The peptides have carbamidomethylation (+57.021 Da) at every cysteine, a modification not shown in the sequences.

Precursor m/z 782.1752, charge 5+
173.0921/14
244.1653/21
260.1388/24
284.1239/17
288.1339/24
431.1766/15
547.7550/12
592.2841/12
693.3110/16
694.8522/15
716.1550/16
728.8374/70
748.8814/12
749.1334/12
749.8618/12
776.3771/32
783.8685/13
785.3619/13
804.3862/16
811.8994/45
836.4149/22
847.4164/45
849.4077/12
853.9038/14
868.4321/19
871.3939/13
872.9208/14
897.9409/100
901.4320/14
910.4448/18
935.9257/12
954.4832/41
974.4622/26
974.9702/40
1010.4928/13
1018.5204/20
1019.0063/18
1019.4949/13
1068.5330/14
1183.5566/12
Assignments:
244.1653  y2
694.8522  y12^2
776.3771  y13^2
811.8994  y14^2
847.4164  y15^2
897.9409  y16^2
954.4832  y17^2
1018.5204  y18^2
173.0921  b2
431.1766  b4
693.3110  b13^2
871.3939  b16^2
935.9257  b17^2
284.1239  b3-H2O
Possible sequences:
* ATEEPEDVRSEAALDQEQITAAYSVEHNQLEAHPK at M+1, 0.90
Monoisotopic mass: 3904.8351 Da; Protein: Protein PRRC2C (PRRC2C, Q9Y520); Protein positions: 825-859; Protein's organism: Homo sapiens; Observed mass: 3905.840 Da (M+1 peak)

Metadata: The specimen is from Homo sapiens. Recorded for this sample: strain: NB4; material: cells; medium: RPMI-1640; method: label-free nanoLC-MS/MS, Q Exactive, Top10 HCD. The protease used was trypsin. Method used for fragmentation: HCD.